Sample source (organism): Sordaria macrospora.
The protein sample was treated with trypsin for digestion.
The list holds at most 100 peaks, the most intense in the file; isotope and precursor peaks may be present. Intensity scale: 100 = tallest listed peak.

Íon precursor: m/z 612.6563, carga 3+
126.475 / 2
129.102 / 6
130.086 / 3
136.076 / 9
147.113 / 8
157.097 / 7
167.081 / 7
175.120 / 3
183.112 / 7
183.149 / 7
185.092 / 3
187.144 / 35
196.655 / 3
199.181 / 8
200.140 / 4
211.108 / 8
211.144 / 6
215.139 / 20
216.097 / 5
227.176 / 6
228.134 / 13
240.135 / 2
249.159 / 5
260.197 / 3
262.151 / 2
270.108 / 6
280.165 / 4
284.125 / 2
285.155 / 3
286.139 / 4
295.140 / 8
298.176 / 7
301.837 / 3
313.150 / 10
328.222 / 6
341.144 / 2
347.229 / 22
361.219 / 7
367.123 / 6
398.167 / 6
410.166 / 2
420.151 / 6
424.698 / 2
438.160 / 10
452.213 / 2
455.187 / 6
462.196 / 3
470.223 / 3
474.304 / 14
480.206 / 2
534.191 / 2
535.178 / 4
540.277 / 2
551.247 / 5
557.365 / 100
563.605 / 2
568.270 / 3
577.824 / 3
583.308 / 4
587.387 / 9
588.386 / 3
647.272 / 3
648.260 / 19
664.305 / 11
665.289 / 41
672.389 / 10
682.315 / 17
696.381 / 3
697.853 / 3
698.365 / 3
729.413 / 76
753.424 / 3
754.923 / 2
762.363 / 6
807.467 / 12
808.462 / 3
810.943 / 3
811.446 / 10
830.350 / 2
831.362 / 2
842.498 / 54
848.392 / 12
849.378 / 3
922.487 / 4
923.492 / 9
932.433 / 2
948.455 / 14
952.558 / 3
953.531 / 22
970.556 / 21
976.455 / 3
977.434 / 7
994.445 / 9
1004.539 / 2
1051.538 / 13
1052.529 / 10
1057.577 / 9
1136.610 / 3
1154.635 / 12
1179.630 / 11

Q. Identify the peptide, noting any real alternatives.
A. LNGPDANPSQLGDPISLK
Confidence: 99%

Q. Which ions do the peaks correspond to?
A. y1 +K (147.11) | y2 +L (260.20) | y3 +S (347.23) | y5 +PI (557.37) | y6 +D (672.39) | y7 +G (729.41) | y8 +L (842.50) | y9 +Q (970.56) | y11 +PS (1154.64) | y11 2+ (577.82) | b2 +LN (228.13) | b3 +G (285.16) | b6 +PDA (568.27) | b7 +N (682.32) | y1-H2O (129.10) | y1-NH3 (130.09) | y9-NH3 (953.53) | b2-NH3 (211.11) | b5-NH3 (480.21) | b6-NH3 (551.25) | b7-H2O (664.31) | b7-NH3 (665.29) | b9-H2O (848.39) | b9-NH3 (849.38) | b10-H2O (976.46) | b10-NH3 (977.43) | a2 (200.14) | a6 (540.28) | internal PS-CO (157.10) | internal PS-H2O (167.08) | internal PI-CO (183.15) | internal PS (185.09) | internal PI (211.14) | internal SQ (216.10) | internal GPD (270.11) | internal PIS-H2O (280.17) | internal PDA (284.13) | internal LGD (286.14) | internal PSQ-H2O (295.14) | internal PIS (298.18) | internal PSQ (313.15) | internal GPDA (341.14) | internal PDAN (398.17)
Likely co-fragmented peptide: TLLLSQKEDGYLLVSR, charge 3, m/z 612.35; its peaks: y1 (175.12) | b2 (215.14) | y2 (262.15) | b3 (328.22) | y3 (361.22) | y4 (474.30) | y5 (587.39) | y7 (807.47) | y9 (1051.54) | y10 (1179.63)